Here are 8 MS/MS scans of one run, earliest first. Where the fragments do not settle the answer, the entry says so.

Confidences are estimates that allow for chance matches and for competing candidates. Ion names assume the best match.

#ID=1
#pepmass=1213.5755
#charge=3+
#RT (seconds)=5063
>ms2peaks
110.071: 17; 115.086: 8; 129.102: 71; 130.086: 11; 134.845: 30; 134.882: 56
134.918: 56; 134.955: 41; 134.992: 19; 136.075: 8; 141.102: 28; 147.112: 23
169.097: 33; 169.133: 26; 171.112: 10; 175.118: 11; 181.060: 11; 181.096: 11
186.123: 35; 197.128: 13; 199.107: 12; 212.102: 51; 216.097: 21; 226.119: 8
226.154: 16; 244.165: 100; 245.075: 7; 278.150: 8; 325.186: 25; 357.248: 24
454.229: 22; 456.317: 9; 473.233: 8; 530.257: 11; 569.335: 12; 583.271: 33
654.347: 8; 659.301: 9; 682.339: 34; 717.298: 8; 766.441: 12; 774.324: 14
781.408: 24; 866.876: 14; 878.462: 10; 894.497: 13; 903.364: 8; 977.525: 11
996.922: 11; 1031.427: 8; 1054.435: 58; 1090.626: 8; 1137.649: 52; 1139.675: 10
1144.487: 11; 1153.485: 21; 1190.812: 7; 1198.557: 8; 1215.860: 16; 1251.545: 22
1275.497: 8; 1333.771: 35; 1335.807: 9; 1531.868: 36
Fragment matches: y(1) +K = 147.112; y(2) +P = 244.165; y(3) +L = 357.248; y(4) +V = 456.317; y(10) = 1137.649; y(10)^2 = 569.335; y(12) +PV = 1333.771; y(14) +PT = 1531.868; y(14)^2 = 766.441; b(2) +SQ = 216.097; b(4) +K[+57.0215]E = 530.257; b(5) +E = 659.301; b(6) +D = 774.324; b(7) +E = 903.364; b(8) +Q = 1031.427; b(10) +ED = 1275.497; b(14)^2 = 866.876; b(16)^2 +ME = 996.922; b(17)^2 +D = 1054.435; b(19)^2 +PT = 1153.485; b(21)^2 +PV = 1251.545; y(1)-18 = 129.102; y(1)-17 = 130.086; y(2)-18 = 226.154; b(19)-18^2 = 1144.487; internal PNI = 325.186; internal PNIE = 454.229; internal PNIEE = 583.271; internal PNIEEV = 682.339
Candidates, best first:
1) SQK[+57.0215]EEDEQEDLTKDMEDPTPVPNIEEVVLPK (confidence 45%)
2) SQKE[+57.0215]EDEQEDLTKDMEDPTPVPNIEEVVLPK (confidence 15%)
3) SQKEE[+57.0215]DEQEDLTKDMEDPTPVPNIEEVVLPK (confidence 10%)

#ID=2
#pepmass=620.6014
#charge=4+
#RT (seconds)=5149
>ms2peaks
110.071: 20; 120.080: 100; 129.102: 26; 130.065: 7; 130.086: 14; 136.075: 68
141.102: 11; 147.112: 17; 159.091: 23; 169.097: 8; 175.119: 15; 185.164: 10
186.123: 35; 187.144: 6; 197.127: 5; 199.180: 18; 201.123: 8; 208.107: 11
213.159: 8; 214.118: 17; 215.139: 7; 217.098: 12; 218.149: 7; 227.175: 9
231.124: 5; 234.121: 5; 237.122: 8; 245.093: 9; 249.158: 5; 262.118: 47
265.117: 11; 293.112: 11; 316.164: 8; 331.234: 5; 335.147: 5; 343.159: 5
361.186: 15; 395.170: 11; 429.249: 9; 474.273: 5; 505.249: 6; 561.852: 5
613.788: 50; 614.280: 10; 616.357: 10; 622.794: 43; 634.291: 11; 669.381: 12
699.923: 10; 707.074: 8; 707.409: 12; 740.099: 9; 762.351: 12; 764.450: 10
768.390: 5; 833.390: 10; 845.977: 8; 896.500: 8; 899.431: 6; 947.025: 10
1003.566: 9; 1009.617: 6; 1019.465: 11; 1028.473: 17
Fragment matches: y(1) +K = 147.112; y(2) +A = 218.149; y(3) +L = 331.234; y(8) = 1009.617; y(9)^2 +I = 561.852; y(11)^2 +YI = 699.923; y(12)^2 +E = 764.450; y(13)^2 +Y = 845.977; y(14)^2 +T = 896.500; y(15)^2 +T = 947.025; y(16)^2 +L = 1003.566; y(16)^3 = 669.381; y(17)^3 +L = 707.074; y(18)^3 +V = 740.099; b(2) +FN = 262.118; b(3) +V = 361.186; b(4) +L = 474.273; y(1)-18 = 129.102; y(1)-17 = 130.086; y(2)-17 = 201.123; b(2)-17 = 245.093; a(2) = 234.121; internal VL-28 = 185.164; internal NV-28 = 186.123; internal LT-28 = 187.144; internal LT-18 = 197.127; internal LL-28 = 199.180; internal VL = 213.159; internal NV = 214.118; internal LT = 215.139; internal LL = 227.175; internal TY-28 = 237.122; internal TY = 265.117; internal YE = 293.112; H immonium = 110.071; F immonium = 120.080; Y immonium = 136.075; y(17)^3+i = 707.409
Candidates, best first:
1) FNVLLTTYEYIIKDK[+57.0215]HILAK (confidence 25%)
2) FNVLLTTYEYIIK[+57.0215]DKHILAK (confidence 25%)
3) FNVLLTTYEYIIKDKH[+57.0215]ILAK (confidence 20%)
4) FNVLLTTYEYIIKD[+57.0215]KHILAK (confidence 5%)

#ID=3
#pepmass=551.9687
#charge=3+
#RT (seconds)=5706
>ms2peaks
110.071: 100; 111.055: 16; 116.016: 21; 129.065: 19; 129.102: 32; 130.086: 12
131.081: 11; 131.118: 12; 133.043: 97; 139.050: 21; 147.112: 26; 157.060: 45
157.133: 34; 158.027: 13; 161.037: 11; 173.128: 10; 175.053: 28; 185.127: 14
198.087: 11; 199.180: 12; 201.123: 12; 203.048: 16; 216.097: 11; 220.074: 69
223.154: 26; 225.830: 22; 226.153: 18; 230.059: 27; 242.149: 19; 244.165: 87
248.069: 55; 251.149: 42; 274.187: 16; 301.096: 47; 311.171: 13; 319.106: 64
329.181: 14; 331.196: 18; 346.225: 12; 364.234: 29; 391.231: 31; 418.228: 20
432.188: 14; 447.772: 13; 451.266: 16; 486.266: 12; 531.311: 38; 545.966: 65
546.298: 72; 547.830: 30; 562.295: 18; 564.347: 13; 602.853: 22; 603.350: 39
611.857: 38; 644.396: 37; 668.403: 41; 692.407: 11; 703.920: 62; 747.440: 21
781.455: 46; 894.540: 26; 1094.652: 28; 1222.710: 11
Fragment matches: y(1) +K = 147.112; y(2) +P = 244.165; y(3) +S = 331.196; y(4) +S = 418.228; y(5) +L = 531.311; y(6) +L = 644.396; y(7) +H = 781.455; y(7)^2 = 391.231; y(8) +L = 894.540; y(8)^2 = 447.772; y(10) +SL = 1094.652; y(10)^2 = 547.830; y(11) +Q = 1222.710; y(11)^2 = 611.857; y(12)^2 +L = 668.403; y(13)^2 +A = 703.920; y(14)^2 +S = 747.440; b(2) +C[+57.0215]S = 248.069; b(3) +A = 319.106; b(4) +L = 432.188; b(10)^2 = 562.295; y(1)-18 = 129.102; y(1)-17 = 130.086; y(2)-18 = 226.153; y(11)-18^2 = 602.853; y(11)-17^2 = 603.350; b(2)-18 = 230.059; b(3)-18 = 301.096; a(1) = 133.043; a(2) = 220.074; parent-18^3 = 545.966; parent-17^3 = 546.298; internal AL-28 = 157.133; internal SL-28 = 173.128; internal AL = 185.127; internal QS-18 = 198.087; internal SL = 201.123; internal QS = 216.097; internal LH-28 = 223.154; internal LQ = 242.149; internal LH = 251.149; internal LQS-18 = 311.171; internal LQS = 329.181; internal LLH = 364.234; internal SLLH = 451.266; H immonium = 110.071
Candidates, best first:
1) C[+57.0215]SALQSLLHLLSSPK (confidence 99%)

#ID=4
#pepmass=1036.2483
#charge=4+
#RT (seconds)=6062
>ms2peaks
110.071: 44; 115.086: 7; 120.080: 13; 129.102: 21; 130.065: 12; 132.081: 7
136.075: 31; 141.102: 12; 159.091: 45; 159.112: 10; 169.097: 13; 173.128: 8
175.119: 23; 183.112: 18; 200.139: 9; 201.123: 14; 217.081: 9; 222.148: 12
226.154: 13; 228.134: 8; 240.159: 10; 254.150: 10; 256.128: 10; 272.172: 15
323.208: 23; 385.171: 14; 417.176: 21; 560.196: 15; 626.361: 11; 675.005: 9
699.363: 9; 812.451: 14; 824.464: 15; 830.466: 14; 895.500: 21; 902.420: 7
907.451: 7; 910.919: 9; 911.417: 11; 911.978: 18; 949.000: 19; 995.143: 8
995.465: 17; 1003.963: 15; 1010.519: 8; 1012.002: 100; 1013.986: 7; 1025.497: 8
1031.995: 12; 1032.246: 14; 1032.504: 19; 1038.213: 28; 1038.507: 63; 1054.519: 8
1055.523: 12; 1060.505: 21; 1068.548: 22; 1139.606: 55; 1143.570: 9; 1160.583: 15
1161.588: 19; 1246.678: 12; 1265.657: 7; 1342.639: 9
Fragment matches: y(1) +R = 175.119; y(2) +P = 272.172; y(5) +PEK = 626.361; y(7) +PT = 824.464; y(8) +A = 895.500; y(9) +D = 1010.519; y(19)^2 = 1012.002; y(19)^3 = 675.005; y(20)^2 +I = 1068.548; y(21)^2 +W = 1161.588; b(2) +QV = 228.134; b(9) = 1160.583; b(15)^2 = 910.919; b(16)^2 +W = 1003.963; b(17)^2 +I = 1060.505; y(24)-17^2 = 1342.639; b(3)-18 = 323.208; b(9)-17 = 1143.570; a(2) = 200.139; parent-17^4 = 1031.995; internal PA-28 = 141.102; internal PA = 169.097; internal DT = 217.081; internal KP = 226.154; internal PAS = 256.128; internal PASE = 385.171; internal PD[-18.0106]SYD = 560.196; H immonium = 110.071; Y immonium = 136.075; W immonium = 159.091; b(15)^2+i = 911.417; parent-17^4+i = 1032.246; parent-17^4+2i = 1032.504
Candidates, best first:
1) QVLLHWGYYPD[-18.0106]SYDTWIPASEIEASVEDAPTPEKPR (confidence 10%)
2) QVLLHWGYYPDSYD[-18.0106]TWIPASEIEASVEDAPTPEKPR (confidence 10%)
3) QVLLHWGYYPDSYDT[-18.0106]WIPASEIEASVEDAPTPEKPR (confidence 10%)
4) QVLLHWGYYPDS[-18.0106]YDTWIPASEIEASVEDAPTPEKPR (confidence 10%)

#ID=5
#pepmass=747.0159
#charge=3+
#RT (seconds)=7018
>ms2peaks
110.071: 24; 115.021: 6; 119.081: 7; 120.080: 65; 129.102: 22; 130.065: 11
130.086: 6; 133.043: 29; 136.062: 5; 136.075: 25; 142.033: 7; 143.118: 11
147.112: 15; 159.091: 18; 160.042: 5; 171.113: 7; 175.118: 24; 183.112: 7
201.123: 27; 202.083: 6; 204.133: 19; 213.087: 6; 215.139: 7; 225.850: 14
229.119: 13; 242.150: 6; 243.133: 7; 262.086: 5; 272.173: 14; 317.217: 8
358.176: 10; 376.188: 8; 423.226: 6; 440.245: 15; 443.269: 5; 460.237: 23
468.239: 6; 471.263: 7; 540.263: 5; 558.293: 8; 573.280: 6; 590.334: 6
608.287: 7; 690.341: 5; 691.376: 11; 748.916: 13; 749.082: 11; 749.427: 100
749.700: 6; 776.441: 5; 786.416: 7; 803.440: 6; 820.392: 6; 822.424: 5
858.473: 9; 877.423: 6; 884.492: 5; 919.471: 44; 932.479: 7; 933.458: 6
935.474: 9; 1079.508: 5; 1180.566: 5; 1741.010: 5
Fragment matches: no ion series assigned
Candidates, best first: unassigned

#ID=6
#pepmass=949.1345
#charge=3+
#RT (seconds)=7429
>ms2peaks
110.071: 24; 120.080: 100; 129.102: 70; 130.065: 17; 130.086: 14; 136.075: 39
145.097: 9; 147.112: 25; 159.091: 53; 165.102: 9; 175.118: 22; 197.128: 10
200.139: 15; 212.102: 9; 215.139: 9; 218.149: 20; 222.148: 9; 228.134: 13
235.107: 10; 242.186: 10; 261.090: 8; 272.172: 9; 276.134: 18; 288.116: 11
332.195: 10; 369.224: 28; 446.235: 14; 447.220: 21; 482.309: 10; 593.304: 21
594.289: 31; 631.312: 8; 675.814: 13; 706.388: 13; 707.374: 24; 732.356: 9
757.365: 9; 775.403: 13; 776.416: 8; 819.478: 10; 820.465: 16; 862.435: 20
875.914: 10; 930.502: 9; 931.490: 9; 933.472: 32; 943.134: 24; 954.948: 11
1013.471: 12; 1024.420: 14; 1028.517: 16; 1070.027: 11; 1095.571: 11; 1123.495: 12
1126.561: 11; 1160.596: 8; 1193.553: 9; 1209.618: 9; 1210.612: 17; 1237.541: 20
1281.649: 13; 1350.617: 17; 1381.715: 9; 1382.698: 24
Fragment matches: y(1) +K = 147.112; y(2) +A = 218.149; y(3) +N = 332.195; y(4) +N[+0.9840] = 447.220; y(5) +F = 594.289; y(6) +L = 707.374; y(7) +L = 820.465; y(9) +FQ = 1095.571; y(10) +D = 1210.612; y(11) +A = 1281.649; y(12) +T = 1382.698; b(2) +LK = 242.186; b(5) +MEE = 631.312; b(8) +YDD = 1024.420; b(9) +V = 1123.495; b(10) +N = 1237.541; b(11) +L = 1350.617; b(11)^2 = 675.814; b(12)^2 +L = 732.356; b(15)^2 +TAD = 875.914; b(17)^2 +FQ = 1013.471; b(18)^2 +L = 1070.027; b(19)^2 +L = 1126.561; y(1)-18 = 129.102; y(1)-17 = 130.086; y(2)-18 = 200.139; y(8)-17 = 931.490; parent-18^3 = 943.134; internal LT-18 = 197.128; internal LT = 215.139; internal NL = 228.134; internal ME = 261.090; internal FQ = 276.134; internal TAD = 288.116; F immonium = 120.080; Y immonium = 136.075
Candidates, best first:
1) LKMEEYDDVNLLTADFQLLFN[+0.9840]NAK (confidence 75%)
2) LKMEEYDDVNLLTADFQLLFNN[+0.9840]AK (confidence 20%)

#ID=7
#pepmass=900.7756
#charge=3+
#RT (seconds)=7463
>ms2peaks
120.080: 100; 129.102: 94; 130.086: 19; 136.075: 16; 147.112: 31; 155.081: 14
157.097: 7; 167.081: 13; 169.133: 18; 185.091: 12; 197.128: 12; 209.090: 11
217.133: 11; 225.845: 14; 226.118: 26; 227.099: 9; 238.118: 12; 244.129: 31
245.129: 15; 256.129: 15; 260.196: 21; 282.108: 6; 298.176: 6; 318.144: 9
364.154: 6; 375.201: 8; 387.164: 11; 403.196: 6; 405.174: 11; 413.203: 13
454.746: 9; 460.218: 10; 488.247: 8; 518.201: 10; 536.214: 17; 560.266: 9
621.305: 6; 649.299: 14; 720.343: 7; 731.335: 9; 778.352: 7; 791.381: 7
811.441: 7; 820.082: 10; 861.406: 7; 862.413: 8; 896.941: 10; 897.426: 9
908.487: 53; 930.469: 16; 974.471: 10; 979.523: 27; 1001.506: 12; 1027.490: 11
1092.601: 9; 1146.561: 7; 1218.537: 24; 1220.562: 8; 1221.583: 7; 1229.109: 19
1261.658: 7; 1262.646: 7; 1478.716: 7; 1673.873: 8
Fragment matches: y(1) +K = 147.112; y(2) +I = 260.196; y(7) = 811.441; y(8) +P = 908.487; y(8)^2 = 454.746; y(9) +A = 979.523; y(10) +I = 1092.601; y(15) = 1673.873; y(22)^2 = 1229.109; b(2) +KD = 244.129; b(9) = 1027.490; b(13)^2 = 731.335; b(15)^2 +FI = 861.406; b(16)^2 +A = 896.941; y(1)-18 = 129.102; y(1)-17 = 130.086; b(2)-18 = 226.118; b(2)-17 = 227.099; b(8)-18 = 862.413; internal PG = 155.081; internal PS-28 = 157.097; internal PS-18 = 167.081; internal PV-28 = 169.133; internal PS = 185.091; internal PV = 197.128; internal FP-28 = 217.133; internal PSA-18 = 238.118; internal FP = 245.129; internal PSA = 256.129; internal PVT = 298.176; internal PGY = 318.144; internal PSAF = 403.196; internal PGYS = 405.174; internal PGYSM = 536.214; internal PGYSMI = 649.299; F immonium = 120.080; Y immonium = 136.075
Candidates, best first:
1) KDPSAFFSFPVTDFIAPGYSMIIK plus a sodium ion in place of a proton (+21.982 Da), site not determined (confidence 40%)

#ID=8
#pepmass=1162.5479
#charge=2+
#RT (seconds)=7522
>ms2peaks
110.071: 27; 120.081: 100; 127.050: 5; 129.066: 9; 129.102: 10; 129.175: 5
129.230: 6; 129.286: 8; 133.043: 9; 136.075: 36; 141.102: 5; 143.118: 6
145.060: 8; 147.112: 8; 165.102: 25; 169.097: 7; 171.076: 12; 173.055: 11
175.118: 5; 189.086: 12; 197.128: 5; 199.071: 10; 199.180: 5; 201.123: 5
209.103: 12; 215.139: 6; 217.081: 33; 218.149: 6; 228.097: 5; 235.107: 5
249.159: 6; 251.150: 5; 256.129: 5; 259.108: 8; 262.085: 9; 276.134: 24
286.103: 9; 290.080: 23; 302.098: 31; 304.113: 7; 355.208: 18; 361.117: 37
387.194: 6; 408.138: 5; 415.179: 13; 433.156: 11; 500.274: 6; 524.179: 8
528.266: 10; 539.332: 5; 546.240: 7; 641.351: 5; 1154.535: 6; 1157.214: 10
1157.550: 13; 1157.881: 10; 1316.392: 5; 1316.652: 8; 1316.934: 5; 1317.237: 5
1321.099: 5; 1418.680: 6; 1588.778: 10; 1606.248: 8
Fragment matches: y(1) +K = 147.112; y(2) +A = 218.149; y(3) +H = 355.208; y(5) +AI = 539.332; y(12) = 1418.680; y(14) +GL = 1588.778; b(2) +C[+57.0215]E = 290.080; b(3) +A = 361.117; b(4) +Y = 524.179; y(1)-18 = 129.102; y(2)-17 = 201.123; a(1) = 133.043; a(2) = 262.085; internal DT-28 = 189.086; internal DT-18 = 199.071; internal HA = 209.103; internal DT = 217.081; internal AY = 235.107; internal IH = 251.150; H immonium = 110.071; F immonium = 120.081; Y immonium = 136.075
Candidates, best first:
1) C[+57.0215]EAYLVGLFEDTNLC[+57.0215]AIHAK (confidence 90%)

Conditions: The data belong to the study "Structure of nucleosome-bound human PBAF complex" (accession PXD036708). Taxonomy: Homo sapiens. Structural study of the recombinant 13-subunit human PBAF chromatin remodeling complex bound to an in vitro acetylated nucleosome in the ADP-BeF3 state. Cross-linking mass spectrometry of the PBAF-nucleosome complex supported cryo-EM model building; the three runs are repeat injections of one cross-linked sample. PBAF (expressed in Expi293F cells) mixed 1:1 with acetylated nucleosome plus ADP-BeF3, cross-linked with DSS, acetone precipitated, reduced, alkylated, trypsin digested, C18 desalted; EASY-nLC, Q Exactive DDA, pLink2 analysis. Sample details: strain: Expi293F; material: purified recombinant PBAF complex bound to acetylated nucleosome; treatment: DSS cross-linking with ADP-BeF3. Cleavage enzyme: trypsin. Fragmentation by HCD; spectra measured on Q Exactive.